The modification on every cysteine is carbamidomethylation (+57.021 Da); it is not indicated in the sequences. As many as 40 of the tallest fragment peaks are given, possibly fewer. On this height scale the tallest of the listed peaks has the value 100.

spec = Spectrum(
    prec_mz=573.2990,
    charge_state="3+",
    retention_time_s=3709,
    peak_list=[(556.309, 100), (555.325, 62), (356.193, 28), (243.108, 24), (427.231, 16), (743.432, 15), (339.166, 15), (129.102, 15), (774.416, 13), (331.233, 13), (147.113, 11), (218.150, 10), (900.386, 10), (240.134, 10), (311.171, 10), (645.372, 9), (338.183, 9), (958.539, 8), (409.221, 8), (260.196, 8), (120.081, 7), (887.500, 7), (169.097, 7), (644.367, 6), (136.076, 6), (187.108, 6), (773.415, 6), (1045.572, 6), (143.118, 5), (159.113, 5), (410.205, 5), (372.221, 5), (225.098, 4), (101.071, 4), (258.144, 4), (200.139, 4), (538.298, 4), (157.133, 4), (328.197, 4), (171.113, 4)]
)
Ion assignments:
147.113 y1
260.196 y2
743.432 y7
372.221 y7(2+)
958.539 y9
171.113 b2
129.102 y1-18
143.118 a2
136.076 Imm-Y
Best hit: IGTYNPNTNPATVDLK, 90%
Mods: none | Cleavages seen: 5 of 15 | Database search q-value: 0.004 | Species: Bacteroides intestinalis | Order taken from the database: I1-G2, T3-N7, T8-N9, P10-D14

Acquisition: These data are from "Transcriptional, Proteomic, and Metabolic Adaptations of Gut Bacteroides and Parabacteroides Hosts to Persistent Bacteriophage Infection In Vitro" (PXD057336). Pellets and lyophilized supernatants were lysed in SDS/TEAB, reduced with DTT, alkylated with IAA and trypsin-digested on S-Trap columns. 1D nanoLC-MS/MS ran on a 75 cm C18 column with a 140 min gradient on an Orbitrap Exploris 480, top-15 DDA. The protease used was trypsin. Which instrument and fragmentation? Orbitrap Exploris 480 and HCD.